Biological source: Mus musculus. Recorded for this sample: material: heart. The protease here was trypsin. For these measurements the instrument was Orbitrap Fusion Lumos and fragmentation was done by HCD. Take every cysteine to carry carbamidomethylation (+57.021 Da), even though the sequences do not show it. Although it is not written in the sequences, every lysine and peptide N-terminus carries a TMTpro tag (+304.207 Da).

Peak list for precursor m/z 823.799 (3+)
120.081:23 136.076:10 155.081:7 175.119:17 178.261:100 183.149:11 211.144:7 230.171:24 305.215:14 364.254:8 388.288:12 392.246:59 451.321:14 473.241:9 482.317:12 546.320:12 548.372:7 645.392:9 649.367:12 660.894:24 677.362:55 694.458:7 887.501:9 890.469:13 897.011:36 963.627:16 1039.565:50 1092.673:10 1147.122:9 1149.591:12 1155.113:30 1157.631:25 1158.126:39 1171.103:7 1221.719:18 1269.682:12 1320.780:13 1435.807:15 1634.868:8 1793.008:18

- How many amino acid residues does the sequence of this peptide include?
  17 residues long.

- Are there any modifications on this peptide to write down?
  Nope.

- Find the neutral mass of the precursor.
  2468.375 Da. Working: subtract the proton mass 1.00728 from the m/z, then multiply by 3.

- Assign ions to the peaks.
  175.12 y(1), 694.46 y(3), 963.63 y(6), 482.32 y(6)^2+, 1092.67 y(7), 1221.72 y(8), 1320.78 y(9), 660.89 y(9)^2+, 1435.81 y(10), 1793.01 y(13), 897.01 y(13)^2+, 1039.57 y(16)^2+, 392.25 b(1), 546.32 b(3), 677.36 b(4), 887.50 b(6), 1149.59 b(8), 364.25 a(1), 649.37 a(4), 155.08 internal PG, 183.15 internal PL-CO, 211.14 internal PL, 473.24 internal PLFD, 120.08 imm. F, 305.22 whole tag

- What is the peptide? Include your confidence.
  {"SPGMPLFDVEEGVLSKR": "99%"}

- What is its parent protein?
  Cardiomyopathy-associated protein 5 (Cmya5, Q70KF4), residues 2830 to 2846.

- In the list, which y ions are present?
  y1, y3, y6, y7, y8, y9, y10, y13 and y16.

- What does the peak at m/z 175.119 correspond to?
  The annotation at m/z 175.119 is y(1), which stands for the last residue (R), charge 1+.

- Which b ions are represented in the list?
  b1, b3, b4, b6 and b8.